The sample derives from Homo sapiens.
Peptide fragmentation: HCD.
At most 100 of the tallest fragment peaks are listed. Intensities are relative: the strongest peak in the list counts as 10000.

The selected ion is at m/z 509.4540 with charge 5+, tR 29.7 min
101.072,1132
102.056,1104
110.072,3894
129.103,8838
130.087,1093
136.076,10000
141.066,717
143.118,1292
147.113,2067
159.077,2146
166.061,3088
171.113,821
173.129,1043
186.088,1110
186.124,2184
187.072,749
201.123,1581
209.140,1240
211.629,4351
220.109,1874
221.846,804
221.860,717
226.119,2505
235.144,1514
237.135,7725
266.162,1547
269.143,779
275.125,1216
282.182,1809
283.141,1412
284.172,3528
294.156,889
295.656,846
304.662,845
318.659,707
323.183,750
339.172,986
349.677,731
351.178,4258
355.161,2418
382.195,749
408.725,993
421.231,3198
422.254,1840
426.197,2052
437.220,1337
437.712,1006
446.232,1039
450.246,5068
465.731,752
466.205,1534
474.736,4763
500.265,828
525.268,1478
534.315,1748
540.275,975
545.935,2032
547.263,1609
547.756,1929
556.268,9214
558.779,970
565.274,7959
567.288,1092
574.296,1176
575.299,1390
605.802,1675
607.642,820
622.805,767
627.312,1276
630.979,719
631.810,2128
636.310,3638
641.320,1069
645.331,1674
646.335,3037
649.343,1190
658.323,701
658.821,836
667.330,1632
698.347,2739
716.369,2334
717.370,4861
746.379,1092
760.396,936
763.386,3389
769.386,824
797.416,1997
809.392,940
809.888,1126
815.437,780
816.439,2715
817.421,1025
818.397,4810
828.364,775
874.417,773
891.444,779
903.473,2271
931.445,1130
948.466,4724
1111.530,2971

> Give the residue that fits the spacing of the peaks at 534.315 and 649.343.
The match is aspartate (D): gap 115.028, residue mass 115.027.

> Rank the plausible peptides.
1. VHGGVDASGKPQEAVYGQNDIHHK (0.99)

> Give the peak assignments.
immonium Y = 136.076 | y9++ = 556.268 | y1-H2O+ = 129.103 | b6+ = 565.274 | b2+ = 237.135 | b5+ = 450.246 | y14++ = 818.397 | y8++ = 474.736 | y8+ = 948.466 | b4+ = 351.178 | immonium H = 110.072 | b7+ = 636.310 | y2+ = 284.172 | y6+ = 763.386 | y3+ = 421.231 | y9+ = 1111.530 | internal-PQ = 226.119 | internal-PQE = 355.161 | internal-GK = 186.124 | internal-AS = 159.077 | b13++ = 631.810 | y1+ = 147.113 | internal-PQEA = 426.197 | y14+++ = 545.935 | y9-NH3++ = 547.756 | a5+ = 422.254 | y4+ = 534.315 | y10++ = 605.802 | b14++ = 667.330 | b6-H2O+ = 547.263 | a3+ = 266.162 | internal-PQEAV = 525.268 | b6++ = 283.141 | y7-H2O++ = 437.220 | internal-AV-CO = 143.118 | a2+ = 209.140 | internal-HH = 275.125 | y5+ = 649.343 | immonium Q = 101.072 | y8-NH3+ = 931.445 | y14-NH3++ = 809.888 | internal-GQ = 186.088 | immonium E = 102.056 | y1-NH3+ = 130.087 | b12++ = 567.288 | y11++ = 641.320 | y7-NH3++ = 437.712 | b12-NH3++ = 558.779 | y14-H2O++ = 809.392 | b3+ = 294.156 | b14-NH3++ = 658.821 | internal-AV = 171.113 | y16+++ = 607.642 | y7+ = 891.444 | y7-NH3+ = 874.417 | b13-H2O++ = 622.805 | y8-H2O++ = 465.731 | a4+ = 323.183 | internal-DA = 187.072 | y6++ = 382.195 | internal-AS-H2O = 141.066 | b7++ = 318.659 | b14-H2O++ = 658.323

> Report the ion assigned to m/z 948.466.
Ion y8+ is the peak at m/z 948.466: the last 8 residues (GQNDIHHK), charge 1+.